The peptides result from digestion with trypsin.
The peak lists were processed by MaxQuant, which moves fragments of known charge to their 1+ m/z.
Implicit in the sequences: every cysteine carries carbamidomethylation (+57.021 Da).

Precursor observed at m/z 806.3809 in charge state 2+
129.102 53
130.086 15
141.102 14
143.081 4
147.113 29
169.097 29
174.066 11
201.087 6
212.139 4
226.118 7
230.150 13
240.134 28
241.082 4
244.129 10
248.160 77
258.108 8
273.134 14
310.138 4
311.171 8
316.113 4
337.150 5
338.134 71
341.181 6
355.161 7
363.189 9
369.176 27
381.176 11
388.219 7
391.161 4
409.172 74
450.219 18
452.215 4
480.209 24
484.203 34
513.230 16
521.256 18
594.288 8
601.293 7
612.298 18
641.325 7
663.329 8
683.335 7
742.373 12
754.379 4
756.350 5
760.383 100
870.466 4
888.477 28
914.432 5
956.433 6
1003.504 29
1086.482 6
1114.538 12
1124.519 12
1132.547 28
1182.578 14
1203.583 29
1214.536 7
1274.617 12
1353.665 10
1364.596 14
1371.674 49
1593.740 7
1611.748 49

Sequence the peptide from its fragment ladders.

The precursor m/z of 806.3809 at charge 2+ translates to a neutral mass of 1610.747 Da.

From the C-terminus, the y series, with water plus one proton (19.018) as its origin:
y1 147.113: +128.095 = K
y2 248.160: +101.047 = T
y3 363.189: +115.029 = D
y4 450.219: +87.030 = S
y5 521.256: +71.037 = A
y7 663.329: +142.073 = maybe A + A
y8 760.383: +97.054 = P
y9 888.477: +128.094 = K
y10 1003.504: +115.027 = D
y11 1132.547: +129.043 = E
y12 1203.583: +71.036 = A
y13 1274.617: +71.034 = A
y14 1371.674: +97.057 = P
The gap from the last y ion to the whole peptide (MH+) is 240.08, which corresponds to residues not identified by this step

The b ladder begins at 1.007 (a proton) and is read from the N-terminus:
b? 241.082: +240.075 = residues not identified by this step
b? 338.134: +97.052 = P
b? 409.172: +71.038 = A
b? 480.209: +71.037 = A
b? 1364.596: +884.387 = residues not identified by this step
Spacing between the final b ion and MH+ minus water: 229.15 = maybe K + T; order not shown

Sequence with mass gaps: <240.075>PAAEDKP<142.073>ASDTK.

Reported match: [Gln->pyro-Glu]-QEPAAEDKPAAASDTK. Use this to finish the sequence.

240.075: [Gln->pyro-Glu]-QE, 240.075 by calculation
142.073: AA, 142.074 by calculation
Peptide mass: 1610.742 Da (calculated).

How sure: 99%
Fragment assignments: [(760.38, "y8"), (248.16, "y2"), (409.17, "b4"), (338.13, "b3"), (129.10, "y1-H2O"), (1611.75, "precursor"), (1371.67, "y14"), (484.20, "int. PAAED"), (1203.58, "y12"), (169.10, "int. PA"), (1003.50, "y10"), (147.11, "y1"), (240.13, "int. PAA"), (888.48, "y9"), (1132.55, "y11"), (369.18, "int. EPAA"), (480.21, "b5"), (612.30, "int. PAAEDK"), (450.22, "y4"), (521.26, "y5"), (513.23, "int. PAAASD"), (130.09, "y1-NH3"), (1364.60, "b14"), (141.10, "int. PA-CO"), (230.15, "y2-H2O"), (1274.62, "y13"), (742.37, "y8-H2O"), (1114.54, "y11-H2O"), (381.18, "a4"), (244.13, "int. DK"), (1353.67, "y14-H2O"), (363.19, "y3"), (663.33, "y7"), (311.17, "int. PAAA"), (201.09, "int. AE"), (341.18, "int. DKP"), (316.11, "int. AED"), (870.47, "y9-H2O"), (143.08, "int. AA"), (310.14, "a3"), (452.22, "a5"), (241.08, "b2"), (391.16, "b4-H2O")]